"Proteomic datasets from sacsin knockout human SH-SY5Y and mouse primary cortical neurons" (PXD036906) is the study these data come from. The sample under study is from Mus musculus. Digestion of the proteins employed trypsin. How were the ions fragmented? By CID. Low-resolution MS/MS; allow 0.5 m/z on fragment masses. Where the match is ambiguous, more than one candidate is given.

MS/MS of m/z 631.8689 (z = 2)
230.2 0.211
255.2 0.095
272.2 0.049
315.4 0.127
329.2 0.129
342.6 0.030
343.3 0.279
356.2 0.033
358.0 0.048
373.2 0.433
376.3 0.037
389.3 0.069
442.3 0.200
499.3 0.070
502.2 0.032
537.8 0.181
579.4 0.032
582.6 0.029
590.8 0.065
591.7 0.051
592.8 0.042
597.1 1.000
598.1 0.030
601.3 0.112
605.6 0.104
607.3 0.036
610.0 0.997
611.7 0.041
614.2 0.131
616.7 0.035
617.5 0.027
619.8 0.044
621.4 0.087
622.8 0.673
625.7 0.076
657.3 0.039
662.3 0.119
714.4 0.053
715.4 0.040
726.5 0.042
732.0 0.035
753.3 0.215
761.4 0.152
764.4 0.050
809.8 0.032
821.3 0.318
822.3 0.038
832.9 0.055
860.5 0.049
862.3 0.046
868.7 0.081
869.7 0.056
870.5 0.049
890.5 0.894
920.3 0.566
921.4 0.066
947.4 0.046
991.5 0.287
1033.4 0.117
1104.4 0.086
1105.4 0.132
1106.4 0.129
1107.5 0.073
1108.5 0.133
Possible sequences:
* (tmt)-IVGYVETPR	99%
Mods: a TMT 6/10/11-plex tag on the N-terminus
Elemental formula: C55[13C]4H96N13[15N]O16
Explained intensity: 48%
Backbone bonds with an ion: 7 of 8
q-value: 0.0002
Organism: Mus musculus
Peptide ends: one end was not made by the enzyme
Order taken from the database: P8-R9
What each peak is:
mz,ion
255.2,y2-NH3+
272.2,y2+
315.4,a1+
343.3,b1+
356.2,y3-NH3+
373.2,y3+
442.3,b2+
499.3,b3+
502.2,y4+
601.3,y5+
622.8,precursor-H2O++
662.3,b4+
761.4,b5+
764.4,y6+
821.3,y7+
822.3,y7+ 13C
890.5,b6+
920.3,y8+
921.4,y8+ 13C
991.5,b7+